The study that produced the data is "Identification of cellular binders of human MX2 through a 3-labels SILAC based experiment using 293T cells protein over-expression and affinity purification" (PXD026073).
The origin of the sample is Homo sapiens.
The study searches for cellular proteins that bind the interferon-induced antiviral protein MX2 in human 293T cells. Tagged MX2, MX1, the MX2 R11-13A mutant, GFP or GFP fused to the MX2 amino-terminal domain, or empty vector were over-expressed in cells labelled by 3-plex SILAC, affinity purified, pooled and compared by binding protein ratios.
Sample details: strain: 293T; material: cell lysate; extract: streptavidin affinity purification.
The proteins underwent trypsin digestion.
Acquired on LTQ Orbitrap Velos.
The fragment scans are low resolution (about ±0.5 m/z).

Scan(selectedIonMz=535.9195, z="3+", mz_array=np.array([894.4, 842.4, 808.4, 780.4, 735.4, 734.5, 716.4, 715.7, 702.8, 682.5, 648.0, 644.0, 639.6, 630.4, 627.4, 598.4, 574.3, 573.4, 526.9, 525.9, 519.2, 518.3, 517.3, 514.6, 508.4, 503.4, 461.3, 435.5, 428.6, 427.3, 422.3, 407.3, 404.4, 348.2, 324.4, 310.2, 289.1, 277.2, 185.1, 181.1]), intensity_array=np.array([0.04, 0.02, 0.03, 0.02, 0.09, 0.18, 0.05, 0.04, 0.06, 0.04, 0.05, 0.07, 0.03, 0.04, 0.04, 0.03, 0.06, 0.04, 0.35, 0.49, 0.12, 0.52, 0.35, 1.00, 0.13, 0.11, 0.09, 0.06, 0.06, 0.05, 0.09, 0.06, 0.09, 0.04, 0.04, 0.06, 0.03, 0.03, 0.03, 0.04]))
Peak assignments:
185.1	y1 +R(+10.01)
348.2	y2 +Y
461.3	y3 +L
574.3	y4 +L
734.5	y5 +C(+57.02)
894.4	y6 +C(+57.02)
573.4	b9²⁺
716.4	y5-H2O
735.4	y5+i
Call: HGK(+8.01)YM(+15.99)AC(+57.02)C(+57.02)LLYR(+10.01)
P(correct): 0.85
Molecular formula: C56[13C]12H106N14[15N]6O18S3
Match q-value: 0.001
Observed mass: 1604.737 Da
Order taken from the database: H1-A6